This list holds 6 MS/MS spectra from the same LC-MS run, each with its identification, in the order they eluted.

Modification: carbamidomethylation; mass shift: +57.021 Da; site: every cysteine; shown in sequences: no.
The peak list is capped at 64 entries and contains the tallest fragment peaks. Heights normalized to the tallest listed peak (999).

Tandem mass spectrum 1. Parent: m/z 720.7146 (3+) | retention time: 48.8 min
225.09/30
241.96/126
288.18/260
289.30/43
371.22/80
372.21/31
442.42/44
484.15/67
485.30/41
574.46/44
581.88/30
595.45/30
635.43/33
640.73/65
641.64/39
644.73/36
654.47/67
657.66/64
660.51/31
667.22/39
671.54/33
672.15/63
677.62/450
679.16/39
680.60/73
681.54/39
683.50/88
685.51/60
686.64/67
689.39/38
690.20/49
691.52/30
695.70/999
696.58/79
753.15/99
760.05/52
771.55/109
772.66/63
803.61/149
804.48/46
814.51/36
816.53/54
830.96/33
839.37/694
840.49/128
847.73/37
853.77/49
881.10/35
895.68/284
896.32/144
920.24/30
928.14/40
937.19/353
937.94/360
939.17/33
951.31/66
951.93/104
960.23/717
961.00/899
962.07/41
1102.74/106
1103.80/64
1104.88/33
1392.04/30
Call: IQEIATDPGAEKNYKVDLR
Confidence: 0.90
Not ruled out: none
Labelled peaks: {"y2": 288.18, "y12^2": 695.70, "y13^2": 753.15, "y14^2": 803.61, "y15^2": 839.37, "y16^2": 895.68, "y17^2": 960.23, "y18^3": 683.50, "b2": 241.96, "b3": 371.22, "b7": 771.55, "b17^2": 937.19, "b2-17": 225.09, "b7 isotope": 772.66}

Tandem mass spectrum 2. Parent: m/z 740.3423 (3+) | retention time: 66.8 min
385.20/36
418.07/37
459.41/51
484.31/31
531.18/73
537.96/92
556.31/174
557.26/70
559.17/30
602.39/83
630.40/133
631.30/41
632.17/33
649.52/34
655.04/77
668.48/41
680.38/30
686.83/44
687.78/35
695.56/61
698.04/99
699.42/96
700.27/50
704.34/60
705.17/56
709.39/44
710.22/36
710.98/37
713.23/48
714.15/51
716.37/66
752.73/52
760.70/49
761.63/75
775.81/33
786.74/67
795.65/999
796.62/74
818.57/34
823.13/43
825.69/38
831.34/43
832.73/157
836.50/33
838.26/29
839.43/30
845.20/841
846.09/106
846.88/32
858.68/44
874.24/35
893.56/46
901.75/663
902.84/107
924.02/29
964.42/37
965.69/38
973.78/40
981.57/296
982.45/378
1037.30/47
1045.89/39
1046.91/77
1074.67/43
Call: AGECLVLCLEDKDCPPSQK
Confidence: 0.99
Not ruled out: none
Labelled peaks: {"y4": 459.41, "y5": 556.31, "y6": 716.37, "y7": 831.34, "y9^2": 537.96, "y10^2": 602.39, "y13^2": 795.65, "y14^2": 845.20, "y15^2": 901.75, "y16^2": 981.57, "y17^3": 698.04, "b4": 418.07, "b5": 531.18, "b6": 630.40, "b14^2": 832.73, "y6-17": 699.42, "y5 isotope": 557.26, "b6 isotope": 631.30, "y6-17 isotope": 700.27}

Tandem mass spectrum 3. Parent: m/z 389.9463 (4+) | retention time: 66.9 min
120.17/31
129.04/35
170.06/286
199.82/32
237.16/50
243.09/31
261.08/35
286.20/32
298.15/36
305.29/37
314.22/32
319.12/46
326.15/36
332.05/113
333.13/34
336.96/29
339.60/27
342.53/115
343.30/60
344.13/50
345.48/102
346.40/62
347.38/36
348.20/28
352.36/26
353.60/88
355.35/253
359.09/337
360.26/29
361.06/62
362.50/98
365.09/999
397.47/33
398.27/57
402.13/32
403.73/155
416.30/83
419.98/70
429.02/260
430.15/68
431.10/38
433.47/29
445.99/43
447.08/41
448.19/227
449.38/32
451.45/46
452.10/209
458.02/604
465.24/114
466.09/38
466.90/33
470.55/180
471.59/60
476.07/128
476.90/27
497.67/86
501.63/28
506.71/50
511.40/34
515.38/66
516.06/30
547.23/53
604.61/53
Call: WYDVHFPTLHNK
Confidence: 0.99
Not ruled out: none
Labelled peaks: {"y2": 261.08, "y3": 398.27, "y4": 511.40, "y6^2": 355.35, "y7^2": 429.02, "y8^2": 497.67, "y9^3": 365.09, "y11^3": 458.02, "b3": 465.24, "y9-18^3": 359.09, "b2-18 or y8^3": 332.05, "imm F": 120.17, "b3 isotope": 466.09}

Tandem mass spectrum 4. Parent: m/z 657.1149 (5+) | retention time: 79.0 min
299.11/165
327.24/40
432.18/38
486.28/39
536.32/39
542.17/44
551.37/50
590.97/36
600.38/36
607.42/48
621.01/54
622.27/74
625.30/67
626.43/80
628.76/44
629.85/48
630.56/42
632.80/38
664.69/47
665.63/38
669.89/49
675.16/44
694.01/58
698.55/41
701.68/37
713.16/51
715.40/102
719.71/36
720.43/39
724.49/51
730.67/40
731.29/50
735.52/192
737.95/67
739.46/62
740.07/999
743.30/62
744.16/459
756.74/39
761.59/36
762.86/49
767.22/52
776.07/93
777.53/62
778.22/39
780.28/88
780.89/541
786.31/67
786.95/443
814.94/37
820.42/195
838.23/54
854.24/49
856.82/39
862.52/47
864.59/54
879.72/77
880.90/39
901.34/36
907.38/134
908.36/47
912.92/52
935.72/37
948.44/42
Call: YYVHCTTEGYIHGENAGSCFATVLYLKK
Confidence: 0.99
Not ruled out: none
Labelled peaks: {"y4": 551.37, "y7": 864.59, "y8": 935.72, "y22^3": 820.42, "b2": 327.24, "y17-18^3": 626.43, "a2": 299.11, "b7-18 or y24^3": 907.38}

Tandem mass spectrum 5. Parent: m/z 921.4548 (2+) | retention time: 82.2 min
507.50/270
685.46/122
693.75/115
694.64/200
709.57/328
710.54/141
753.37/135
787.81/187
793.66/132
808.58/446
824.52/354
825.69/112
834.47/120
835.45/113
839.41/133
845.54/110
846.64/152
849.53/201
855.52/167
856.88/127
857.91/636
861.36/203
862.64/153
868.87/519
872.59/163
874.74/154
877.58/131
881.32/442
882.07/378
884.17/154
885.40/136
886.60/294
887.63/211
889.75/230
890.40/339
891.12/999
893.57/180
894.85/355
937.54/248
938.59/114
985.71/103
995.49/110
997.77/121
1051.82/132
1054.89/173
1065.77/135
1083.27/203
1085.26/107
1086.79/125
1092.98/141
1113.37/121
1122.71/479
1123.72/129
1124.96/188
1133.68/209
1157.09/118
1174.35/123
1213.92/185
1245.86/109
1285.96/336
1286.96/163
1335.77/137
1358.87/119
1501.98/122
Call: NIIDTYGKIDSDFQGR
Confidence: 0.99
Not ruled out: none
Labelled peaks: {"y4": 507.50, "y6": 709.57, "y7": 824.52, "y8": 937.54, "y9": 1065.77, "y10": 1122.71, "y11": 1285.96, "y13": 1501.98, "b10": 1133.68, "b12": 1335.77, "a8": 877.58, "y6 isotope": 710.54, "y7 isotope": 825.69, "y8 isotope": 938.59, "y10 isotope": 1123.72, "y11 isotope": 1286.96}

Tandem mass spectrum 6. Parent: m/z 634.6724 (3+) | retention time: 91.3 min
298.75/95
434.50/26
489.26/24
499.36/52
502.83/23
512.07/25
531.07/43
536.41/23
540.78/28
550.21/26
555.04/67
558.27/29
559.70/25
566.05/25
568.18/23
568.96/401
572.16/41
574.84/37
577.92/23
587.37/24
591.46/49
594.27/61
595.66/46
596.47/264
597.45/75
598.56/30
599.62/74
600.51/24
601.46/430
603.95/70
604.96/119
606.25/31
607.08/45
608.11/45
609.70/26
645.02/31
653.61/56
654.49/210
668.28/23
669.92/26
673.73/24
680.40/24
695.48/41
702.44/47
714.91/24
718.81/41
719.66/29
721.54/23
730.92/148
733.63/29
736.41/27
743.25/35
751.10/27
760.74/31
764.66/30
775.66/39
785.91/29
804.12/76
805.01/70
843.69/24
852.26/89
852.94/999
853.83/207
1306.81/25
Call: TPPFGGFREAFVPPVQR
Confidence: 0.99
Not ruled out: none
Labelled peaks: {"y4": 499.36, "y5": 596.47, "y5^2": 298.75, "y6": 695.48, "y14^2": 804.12, "y15^2": 852.94, "y15^3": 568.96, "y16^3": 601.46, "b12": 1306.81, "b14^2": 751.10, "y5 isotope": 597.45}

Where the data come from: Derived from Gallus gallus. The study asks how the proteome of the hen egg vitelline membrane changes during 28 days of egg storage at 4 °C and at 20 °C. Membranes from freshly laid eggs and from stored eggs were pooled (six pools of four eggs per condition) and analysed by label-free GeLC-MS/MS in technical triplicate. Experimental condition: strain: Lohmann Tradition laying hens; material: egg vitelline membrane; time: 28 days storage; treatment: storage at 4 °C. The digest was prepared with trypsin. The data come from LTQ Orbitrap Velos. Fragment masses are of low resolution, good to about 0.5 m/z.